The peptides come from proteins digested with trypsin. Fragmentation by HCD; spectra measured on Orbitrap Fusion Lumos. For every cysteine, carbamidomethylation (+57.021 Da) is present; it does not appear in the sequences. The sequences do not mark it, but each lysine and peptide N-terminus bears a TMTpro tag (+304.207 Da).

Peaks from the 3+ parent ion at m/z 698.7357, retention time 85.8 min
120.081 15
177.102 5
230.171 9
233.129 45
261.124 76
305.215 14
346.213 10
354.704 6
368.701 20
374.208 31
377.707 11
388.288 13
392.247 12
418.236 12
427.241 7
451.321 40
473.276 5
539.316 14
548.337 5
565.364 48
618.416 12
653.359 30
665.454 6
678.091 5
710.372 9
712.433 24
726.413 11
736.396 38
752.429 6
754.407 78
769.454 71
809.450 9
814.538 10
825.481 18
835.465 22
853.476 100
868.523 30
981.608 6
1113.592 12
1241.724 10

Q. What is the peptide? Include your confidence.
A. SFNTVPYIVGFNK
P(correct): 99%

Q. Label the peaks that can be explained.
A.
853.476  b5
754.407  b4
261.124  internal PY
769.454  y4
565.364  y2
233.129  internal PY-CO
451.321  y1
736.396  b4-H2O
374.208  internal PYI
868.523  y5
653.359  b3
712.433  y3
835.465  b5-H2O
825.481  a5
120.081  immonium F
305.215  tag ion
539.316  b2
1113.592  b7
392.247  b1
726.413  a4
1241.724  y8
752.429  y4-NH3
981.608  y6
548.337  y2-NH3
473.276  internal VPYI

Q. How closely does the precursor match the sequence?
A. Calculated m/z: 698.7342; error: +2.2 ppm.

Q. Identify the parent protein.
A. Carboxylesterase 1C (Ces1c, P23953), residues 328 to 340.

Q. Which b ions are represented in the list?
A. b1, b2, b3, b4, b5 and b7.